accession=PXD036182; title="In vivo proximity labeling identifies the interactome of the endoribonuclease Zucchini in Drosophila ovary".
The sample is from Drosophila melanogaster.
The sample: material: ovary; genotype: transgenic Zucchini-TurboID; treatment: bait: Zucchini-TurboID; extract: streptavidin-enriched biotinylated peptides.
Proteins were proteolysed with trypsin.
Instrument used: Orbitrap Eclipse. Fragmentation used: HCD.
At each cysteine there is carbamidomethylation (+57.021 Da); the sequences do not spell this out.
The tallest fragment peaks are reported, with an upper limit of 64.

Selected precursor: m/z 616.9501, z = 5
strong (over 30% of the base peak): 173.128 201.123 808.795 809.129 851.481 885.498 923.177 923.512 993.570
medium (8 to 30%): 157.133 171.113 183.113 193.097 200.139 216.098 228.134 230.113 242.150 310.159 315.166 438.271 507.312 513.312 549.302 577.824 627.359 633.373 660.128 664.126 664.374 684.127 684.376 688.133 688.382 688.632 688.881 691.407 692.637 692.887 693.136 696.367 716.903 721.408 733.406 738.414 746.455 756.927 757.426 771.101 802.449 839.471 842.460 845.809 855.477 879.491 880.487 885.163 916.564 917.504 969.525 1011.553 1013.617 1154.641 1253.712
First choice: LSINTQLLARVDMLMKVGKNNFRPPPK
How sure: 0.99
Molecular formula: C137H234N40O36S2
Precursor mass error: -0.3 ppm
Bond coverage: 15 of 26
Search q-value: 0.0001
Observed mass: 3079.714 Da
Residues the ladder does not order: L1-S2, A9-L14, G18-K19, N21-R23, P25-K27
Ions assigned: 171.113 = y(3)^2, 438.271 = y(4), 855.477 = y(7), 969.525 = y(8), 1154.641 = y(10), 577.824 = y(10)^2, 1253.712 = y(11), 627.359 = y(11)^2, 691.407 = y(12)^2, 756.927 = y(13)^2, 733.406 = y(19)^3, 771.101 = y(20)^3, 808.795 = y(21)^3, 851.481 = y(22)^3, 885.163 = y(23)^3, 923.177 = y(24)^3, 201.123 = b(2), 183.113 = b(2)-18, 173.128 = a(2), 315.166 = int(SIN), 757.426 = y(13)^2 M+1, 809.129 = y(21)^3 M+1, 885.498 = y(23)^3 M+1, 923.512 = y(24)^3 M+1
Likely interfering peptide: LQLALFSSLSR/2 at m/z 617.86, with 242.150 = b(2), 549.302 = y(5), 696.367 = y(6), 880.487 = y(8), 993.570 = y(9)